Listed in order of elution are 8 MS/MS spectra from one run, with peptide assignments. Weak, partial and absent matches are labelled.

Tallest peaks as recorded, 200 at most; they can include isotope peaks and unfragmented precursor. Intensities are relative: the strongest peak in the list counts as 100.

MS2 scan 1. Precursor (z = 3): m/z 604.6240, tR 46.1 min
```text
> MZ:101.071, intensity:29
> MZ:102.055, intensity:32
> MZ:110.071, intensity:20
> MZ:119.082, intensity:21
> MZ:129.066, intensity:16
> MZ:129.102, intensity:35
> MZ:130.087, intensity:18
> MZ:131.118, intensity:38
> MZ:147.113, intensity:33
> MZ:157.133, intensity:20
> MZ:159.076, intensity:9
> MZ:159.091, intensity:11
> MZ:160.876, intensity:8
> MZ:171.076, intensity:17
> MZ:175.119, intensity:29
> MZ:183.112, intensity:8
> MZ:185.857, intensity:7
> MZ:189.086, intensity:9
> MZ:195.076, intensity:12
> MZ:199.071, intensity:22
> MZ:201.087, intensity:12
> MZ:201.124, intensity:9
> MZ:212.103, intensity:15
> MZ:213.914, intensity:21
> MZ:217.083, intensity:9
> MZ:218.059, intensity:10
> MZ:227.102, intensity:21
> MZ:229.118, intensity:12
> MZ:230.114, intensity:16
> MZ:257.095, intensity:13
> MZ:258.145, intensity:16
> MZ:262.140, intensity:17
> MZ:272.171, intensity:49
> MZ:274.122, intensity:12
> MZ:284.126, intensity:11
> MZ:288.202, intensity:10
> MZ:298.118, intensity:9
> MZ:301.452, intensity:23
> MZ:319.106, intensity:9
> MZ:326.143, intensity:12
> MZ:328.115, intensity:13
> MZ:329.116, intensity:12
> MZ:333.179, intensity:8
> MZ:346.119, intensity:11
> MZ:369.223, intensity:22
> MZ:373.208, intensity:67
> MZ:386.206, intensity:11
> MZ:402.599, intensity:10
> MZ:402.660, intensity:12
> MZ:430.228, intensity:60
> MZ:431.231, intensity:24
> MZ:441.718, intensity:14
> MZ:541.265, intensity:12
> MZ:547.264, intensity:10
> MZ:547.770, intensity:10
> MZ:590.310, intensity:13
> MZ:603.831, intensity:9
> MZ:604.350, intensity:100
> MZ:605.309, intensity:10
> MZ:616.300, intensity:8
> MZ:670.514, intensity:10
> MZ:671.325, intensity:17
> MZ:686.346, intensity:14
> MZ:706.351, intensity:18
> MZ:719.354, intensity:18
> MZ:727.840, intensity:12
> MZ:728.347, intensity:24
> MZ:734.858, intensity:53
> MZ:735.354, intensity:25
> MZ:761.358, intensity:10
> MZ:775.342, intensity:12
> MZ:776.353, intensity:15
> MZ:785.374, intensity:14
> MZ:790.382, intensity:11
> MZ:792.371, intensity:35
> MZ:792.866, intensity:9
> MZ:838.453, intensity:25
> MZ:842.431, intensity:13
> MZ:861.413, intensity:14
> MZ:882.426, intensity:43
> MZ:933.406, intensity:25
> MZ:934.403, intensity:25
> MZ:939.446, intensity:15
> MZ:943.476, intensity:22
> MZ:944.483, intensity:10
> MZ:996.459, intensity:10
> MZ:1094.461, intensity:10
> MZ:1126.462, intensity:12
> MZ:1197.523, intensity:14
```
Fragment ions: y3 at 373.21, y1-H2O at 129.10, y1 at 147.11, immonium E at 102.06, a2 at 101.07, y14++ M+1 at 728.35, y9 at 943.48, immonium H at 110.07, y1-NH3 at 130.09, y2-H2O at 258.15, b2 at 129.07, y15-H2O++ at 776.35, y15++ at 785.37, y6 at 686.35, y8 at 842.43, b6-H2O at 541.27, y14++ at 727.84, y9 M+1 at 944.48
Best match: GALDTTDGHTGVNQAPEK as its M+1 isotope
Conf.: 0.90

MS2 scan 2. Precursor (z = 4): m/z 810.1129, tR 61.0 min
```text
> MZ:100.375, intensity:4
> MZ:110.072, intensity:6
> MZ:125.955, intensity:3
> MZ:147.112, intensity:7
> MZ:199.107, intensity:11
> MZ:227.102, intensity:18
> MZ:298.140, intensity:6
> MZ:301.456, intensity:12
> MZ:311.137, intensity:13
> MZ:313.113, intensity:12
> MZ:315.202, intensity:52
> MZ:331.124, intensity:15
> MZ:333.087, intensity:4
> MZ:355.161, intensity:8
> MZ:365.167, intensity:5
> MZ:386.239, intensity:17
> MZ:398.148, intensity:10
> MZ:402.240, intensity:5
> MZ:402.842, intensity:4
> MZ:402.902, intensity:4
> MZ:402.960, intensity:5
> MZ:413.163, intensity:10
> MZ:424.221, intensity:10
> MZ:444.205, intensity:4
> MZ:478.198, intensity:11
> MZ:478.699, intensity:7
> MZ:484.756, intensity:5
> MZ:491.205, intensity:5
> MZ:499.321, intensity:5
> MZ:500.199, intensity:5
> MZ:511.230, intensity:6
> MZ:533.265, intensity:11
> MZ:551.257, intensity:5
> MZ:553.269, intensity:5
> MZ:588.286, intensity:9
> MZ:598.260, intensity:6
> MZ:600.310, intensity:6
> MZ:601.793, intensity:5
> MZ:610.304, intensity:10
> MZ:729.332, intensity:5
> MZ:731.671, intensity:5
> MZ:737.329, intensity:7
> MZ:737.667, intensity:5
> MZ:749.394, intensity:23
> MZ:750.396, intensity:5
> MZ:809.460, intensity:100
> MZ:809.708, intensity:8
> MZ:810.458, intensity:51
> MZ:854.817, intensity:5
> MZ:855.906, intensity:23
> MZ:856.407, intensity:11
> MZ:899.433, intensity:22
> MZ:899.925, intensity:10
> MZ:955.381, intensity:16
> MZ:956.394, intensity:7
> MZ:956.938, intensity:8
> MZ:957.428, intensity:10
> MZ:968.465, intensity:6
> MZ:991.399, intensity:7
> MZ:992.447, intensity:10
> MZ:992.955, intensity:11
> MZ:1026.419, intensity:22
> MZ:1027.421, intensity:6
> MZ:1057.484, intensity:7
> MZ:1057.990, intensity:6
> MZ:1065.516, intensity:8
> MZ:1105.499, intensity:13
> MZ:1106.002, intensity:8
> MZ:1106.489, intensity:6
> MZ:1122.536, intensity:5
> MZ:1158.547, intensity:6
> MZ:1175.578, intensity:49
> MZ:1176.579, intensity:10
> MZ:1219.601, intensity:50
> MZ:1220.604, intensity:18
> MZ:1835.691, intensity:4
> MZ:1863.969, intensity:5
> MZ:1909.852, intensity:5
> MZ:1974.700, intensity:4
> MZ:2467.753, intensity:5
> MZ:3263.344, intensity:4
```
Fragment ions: y12 at 1219.60, y16++ at 855.91, b10 at 1026.42, y17++ at 899.43, y12 M+1 at 1220.60, internal-PE at 227.10, b9 at 955.38, y21++ at 1105.50, b9++ at 478.20, internal-PE-CO at 199.11, y19++ M+1 at 992.96, y10++ at 533.27, y16++ M+1 at 856.41, y12++ at 610.30, internal-DAPE at 413.16, b3 at 398.15, y19++ at 992.45, y10 at 1065.52, y18++ at 956.94, y21++ M+1 at 1106.00, internal-PEQ at 355.16, y21+++ at 737.33, b9++ M+1 at 478.70, y5 at 600.31, immonium H at 110.07, b4 at 511.23, internal-APE at 298.14, b10 M+1 at 1027.42, y9 at 968.47, b5 at 598.26, y11-NH3++ at 553.27, y6 at 729.33, y11 at 1122.54, y12-NH3++ at 601.79, y21+++ M+1 at 737.67
Best match: MEHLSGGQDAPEADSPEQHPGPPAAEAEQPR as its M+2 isotope
Conf.: 0.90

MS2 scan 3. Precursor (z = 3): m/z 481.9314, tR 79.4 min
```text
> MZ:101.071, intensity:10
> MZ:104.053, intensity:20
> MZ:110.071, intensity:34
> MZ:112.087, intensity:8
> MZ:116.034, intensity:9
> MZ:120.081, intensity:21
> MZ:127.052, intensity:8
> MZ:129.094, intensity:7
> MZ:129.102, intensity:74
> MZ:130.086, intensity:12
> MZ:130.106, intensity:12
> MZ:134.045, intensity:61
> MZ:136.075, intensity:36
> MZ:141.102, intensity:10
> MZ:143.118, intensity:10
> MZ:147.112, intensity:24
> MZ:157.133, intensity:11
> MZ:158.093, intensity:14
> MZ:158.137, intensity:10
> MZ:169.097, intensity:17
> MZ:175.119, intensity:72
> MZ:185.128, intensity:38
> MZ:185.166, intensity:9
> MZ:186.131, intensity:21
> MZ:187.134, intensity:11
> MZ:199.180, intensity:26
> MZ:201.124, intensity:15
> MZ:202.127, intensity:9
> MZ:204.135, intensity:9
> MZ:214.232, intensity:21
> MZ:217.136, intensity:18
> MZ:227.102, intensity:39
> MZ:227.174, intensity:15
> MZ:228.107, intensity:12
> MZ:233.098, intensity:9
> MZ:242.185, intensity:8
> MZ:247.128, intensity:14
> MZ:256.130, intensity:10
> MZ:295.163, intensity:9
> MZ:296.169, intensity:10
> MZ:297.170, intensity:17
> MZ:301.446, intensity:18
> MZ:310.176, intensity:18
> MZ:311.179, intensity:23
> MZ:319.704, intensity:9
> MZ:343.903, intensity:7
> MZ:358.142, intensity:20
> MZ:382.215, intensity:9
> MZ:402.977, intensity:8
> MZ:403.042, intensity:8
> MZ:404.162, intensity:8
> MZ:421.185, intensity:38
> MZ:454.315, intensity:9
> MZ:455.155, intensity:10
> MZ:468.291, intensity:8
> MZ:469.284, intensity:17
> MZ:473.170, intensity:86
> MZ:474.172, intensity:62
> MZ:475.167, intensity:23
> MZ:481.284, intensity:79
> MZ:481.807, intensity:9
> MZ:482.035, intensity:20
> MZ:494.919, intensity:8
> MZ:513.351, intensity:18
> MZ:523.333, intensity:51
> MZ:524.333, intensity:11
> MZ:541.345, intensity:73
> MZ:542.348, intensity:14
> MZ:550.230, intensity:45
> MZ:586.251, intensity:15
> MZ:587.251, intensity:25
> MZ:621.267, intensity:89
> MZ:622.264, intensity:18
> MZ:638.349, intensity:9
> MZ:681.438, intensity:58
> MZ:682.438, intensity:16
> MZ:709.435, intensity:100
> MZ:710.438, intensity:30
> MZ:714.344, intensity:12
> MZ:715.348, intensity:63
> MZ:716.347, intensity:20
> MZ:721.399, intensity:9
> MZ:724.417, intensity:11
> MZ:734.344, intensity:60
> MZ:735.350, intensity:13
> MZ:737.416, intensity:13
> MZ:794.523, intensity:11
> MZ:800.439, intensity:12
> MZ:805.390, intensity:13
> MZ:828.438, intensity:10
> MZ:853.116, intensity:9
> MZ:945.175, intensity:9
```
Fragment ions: b7 at 709.44, y5 at 621.27, b5 at 541.35, y1 at 175.12, y6 at 734.34, a7 at 681.44, b5-H2O at 523.33, y4 at 550.23, y3 at 421.19, b7 M+1 at 710.44, immonium M at 104.05, a5 at 513.35, y5 M+1 at 622.26, a7 M+1 at 682.44, y1-NH3 at 158.09, b5 M+1 at 542.35, y6 M+1 at 735.35, y7 at 805.39, b5-H2O M+1 at 524.33, internal-ASP at 256.13, b4 at 454.32, b6++ at 319.70, y3-NH3 at 404.16, immonium R-NH3 at 112.09
Best match: RLLASPALAEMDR as its M+1 isotope
Conf.: 0.99

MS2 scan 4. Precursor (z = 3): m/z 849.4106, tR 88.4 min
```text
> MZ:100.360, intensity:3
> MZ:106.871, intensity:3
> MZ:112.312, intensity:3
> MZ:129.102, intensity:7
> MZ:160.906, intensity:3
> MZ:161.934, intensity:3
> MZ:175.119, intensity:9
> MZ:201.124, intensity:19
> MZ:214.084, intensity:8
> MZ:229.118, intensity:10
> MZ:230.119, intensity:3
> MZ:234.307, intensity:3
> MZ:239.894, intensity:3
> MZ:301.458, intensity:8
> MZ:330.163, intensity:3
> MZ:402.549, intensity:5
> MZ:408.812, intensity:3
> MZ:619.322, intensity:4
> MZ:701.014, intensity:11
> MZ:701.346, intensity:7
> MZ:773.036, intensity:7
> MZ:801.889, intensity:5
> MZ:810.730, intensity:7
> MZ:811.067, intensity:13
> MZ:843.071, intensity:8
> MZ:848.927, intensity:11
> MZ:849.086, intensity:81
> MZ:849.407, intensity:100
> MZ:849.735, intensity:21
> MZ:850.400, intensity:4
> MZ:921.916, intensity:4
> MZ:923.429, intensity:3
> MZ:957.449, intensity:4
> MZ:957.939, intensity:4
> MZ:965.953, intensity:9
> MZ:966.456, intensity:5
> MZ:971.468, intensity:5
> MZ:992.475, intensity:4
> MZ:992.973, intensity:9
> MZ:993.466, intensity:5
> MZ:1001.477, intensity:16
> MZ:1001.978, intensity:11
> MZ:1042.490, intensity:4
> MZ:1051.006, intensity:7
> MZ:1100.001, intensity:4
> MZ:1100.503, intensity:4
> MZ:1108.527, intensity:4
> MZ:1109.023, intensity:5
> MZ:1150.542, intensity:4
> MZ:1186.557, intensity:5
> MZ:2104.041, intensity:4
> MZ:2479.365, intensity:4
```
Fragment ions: a2 at 201.12, y18++ at 1001.48, y22+++ M+1 at 811.07, y18++ M+1 at 1001.98, b2 at 229.12, y1 at 175.12, y18-NH3++ at 992.97, y17++ at 965.95, precursor-H2O+++ at 843.07, y19++ at 1051.01, y21+++ at 773.04, y22+++ at 810.73, y14++ at 801.89, y20++ M+1 at 1109.02, y8-H2O at 971.47, y17++ M+1 at 966.46, y18-NH3++ M+1 at 993.47, y16-NH3++ at 921.92, y20-NH3++ at 1100.00, y17-NH3++ at 957.45, y21-NH3++ at 1150.54, y20++ at 1108.53, y19-NH3++ at 1042.49, y20-NH3++ M+1 at 1100.50, y18-H2O++ at 992.48, b3 at 330.16
Best match: DLTDVAAQEAEREGATEEAVRER as its M+1 isotope
Conf.: 0.90

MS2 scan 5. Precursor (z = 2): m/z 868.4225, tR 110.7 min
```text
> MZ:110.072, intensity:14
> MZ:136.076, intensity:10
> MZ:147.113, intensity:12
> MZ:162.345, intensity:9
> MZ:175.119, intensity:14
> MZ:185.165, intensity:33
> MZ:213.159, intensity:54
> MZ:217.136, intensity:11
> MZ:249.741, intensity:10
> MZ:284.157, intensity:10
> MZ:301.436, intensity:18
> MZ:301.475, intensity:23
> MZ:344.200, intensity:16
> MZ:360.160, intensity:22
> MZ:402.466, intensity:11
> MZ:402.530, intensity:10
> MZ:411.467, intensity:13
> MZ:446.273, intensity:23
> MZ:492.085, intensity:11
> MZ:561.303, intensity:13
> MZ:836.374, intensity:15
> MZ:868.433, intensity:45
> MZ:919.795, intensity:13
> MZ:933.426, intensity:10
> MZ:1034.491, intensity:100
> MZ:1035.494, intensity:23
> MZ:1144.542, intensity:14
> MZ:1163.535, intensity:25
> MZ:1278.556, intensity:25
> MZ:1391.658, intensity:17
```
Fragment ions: y10 at 1034.49, b2 at 213.16, a2 at 185.17, y11 at 1163.54, y12 at 1278.56, y4 at 446.27, y10 M+1 at 1035.49, internal-MLD at 360.16, y13 at 1391.66, b3 at 344.20, y1 at 175.12, y5 at 561.30
Best match: VLMLDEPTSGMDAISR as its M+1 isotope
Conf.: 0.99

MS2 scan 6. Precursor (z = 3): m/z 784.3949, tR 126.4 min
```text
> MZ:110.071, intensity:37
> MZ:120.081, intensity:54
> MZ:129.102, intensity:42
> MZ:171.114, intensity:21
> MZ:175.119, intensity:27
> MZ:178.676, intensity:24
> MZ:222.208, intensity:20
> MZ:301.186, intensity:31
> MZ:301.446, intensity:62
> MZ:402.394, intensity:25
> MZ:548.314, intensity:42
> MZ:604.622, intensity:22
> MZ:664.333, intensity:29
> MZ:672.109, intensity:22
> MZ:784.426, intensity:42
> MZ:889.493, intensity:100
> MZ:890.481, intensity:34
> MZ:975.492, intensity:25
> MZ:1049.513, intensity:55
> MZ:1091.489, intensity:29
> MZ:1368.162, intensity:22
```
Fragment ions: y7 at 889.49, y8 at 1049.51, y4 at 548.31, immonium H at 110.07, b10 at 1091.49, b6 at 664.33, y1 at 175.12
Best match: GQLDHIPESNPLC(+57.02)PMIPLYR as its M+1 isotope
Conf.: 0.90

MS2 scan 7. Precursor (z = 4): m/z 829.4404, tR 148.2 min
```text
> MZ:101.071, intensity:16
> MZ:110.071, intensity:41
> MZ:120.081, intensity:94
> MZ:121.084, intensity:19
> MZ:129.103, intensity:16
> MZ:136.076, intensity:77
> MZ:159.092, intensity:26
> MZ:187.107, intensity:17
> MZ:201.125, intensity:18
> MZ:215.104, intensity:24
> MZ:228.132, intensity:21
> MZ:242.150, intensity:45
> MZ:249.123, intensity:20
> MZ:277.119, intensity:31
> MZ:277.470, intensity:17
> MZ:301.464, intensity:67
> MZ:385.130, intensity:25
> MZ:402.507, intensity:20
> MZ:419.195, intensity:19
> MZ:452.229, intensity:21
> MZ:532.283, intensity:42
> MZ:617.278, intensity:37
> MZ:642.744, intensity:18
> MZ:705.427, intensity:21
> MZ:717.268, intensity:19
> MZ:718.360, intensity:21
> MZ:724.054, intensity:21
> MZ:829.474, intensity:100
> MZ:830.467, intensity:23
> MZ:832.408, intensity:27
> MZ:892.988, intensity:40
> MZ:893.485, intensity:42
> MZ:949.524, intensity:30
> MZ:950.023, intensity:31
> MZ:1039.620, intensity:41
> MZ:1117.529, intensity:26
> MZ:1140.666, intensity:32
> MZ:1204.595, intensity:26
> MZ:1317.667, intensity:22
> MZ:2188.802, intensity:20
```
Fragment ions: immonium F at 120.08, internal-GLA at 242.15, b5 at 532.28, y17++ M+1 at 893.49, y10 at 1039.62, y17++ at 892.99, y11 at 1140.67, y18++ M+1 at 950.02, y18++ at 949.52, b12 at 1204.60, b2 at 215.10, y14++ at 705.43, immonium F M+1 at 121.08, b4 at 419.20, a2 at 187.11, immonium Q at 101.07, y1-H2O at 129.10
Best match: DVFGLAASSDQLNVISC(+57.02)QGLVTP(+15.99)GRPGISLVK
Conf.: 0.20
Next best: DVFGLAASSDQLNVISC(+57.02)QGLVTPGRP(+15.99)GISLVK, probability 0.20

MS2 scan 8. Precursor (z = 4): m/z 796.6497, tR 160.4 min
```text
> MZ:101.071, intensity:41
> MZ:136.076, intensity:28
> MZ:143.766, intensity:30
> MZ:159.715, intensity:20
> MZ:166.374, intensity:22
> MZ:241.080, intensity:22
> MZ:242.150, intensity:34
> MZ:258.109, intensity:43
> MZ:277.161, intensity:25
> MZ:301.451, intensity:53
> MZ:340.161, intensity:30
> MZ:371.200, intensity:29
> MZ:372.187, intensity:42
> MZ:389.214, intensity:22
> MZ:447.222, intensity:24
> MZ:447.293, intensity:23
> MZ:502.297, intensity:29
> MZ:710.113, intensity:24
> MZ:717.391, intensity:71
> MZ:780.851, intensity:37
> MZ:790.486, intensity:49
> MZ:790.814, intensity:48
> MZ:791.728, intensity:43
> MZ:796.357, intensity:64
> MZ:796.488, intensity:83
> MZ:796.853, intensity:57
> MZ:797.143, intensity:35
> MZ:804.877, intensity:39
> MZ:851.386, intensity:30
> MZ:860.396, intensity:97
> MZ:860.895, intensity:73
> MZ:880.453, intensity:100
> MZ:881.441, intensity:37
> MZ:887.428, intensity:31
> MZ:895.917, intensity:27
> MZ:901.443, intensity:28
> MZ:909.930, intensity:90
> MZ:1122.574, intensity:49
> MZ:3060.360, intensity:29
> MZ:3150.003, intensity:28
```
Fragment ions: y7 at 880.45, b15++ at 860.40, b16++ at 909.93, b15++ M+1 at 860.90, y6 at 717.39, y9 at 1122.57, internal-QE at 258.11, y3-NH3 at 372.19, immonium Q at 101.07, internal-IQ at 242.15, b15-H2O++ at 851.39, internal-PQN at 340.16, y3-H2O at 371.20, y4 at 502.30, immonium Y at 136.08, y3 at 389.21
Best match: ESWHGKPLPQNMADQVIQEIYSQIQNK as its M+2 isotope
Conf.: 0.90

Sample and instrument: Source organism: Sus scrofa domesticus. The proteins were cleaved with trypsin. Fragmentation was carried out by HCD, with Q Exactive HF as the instrument.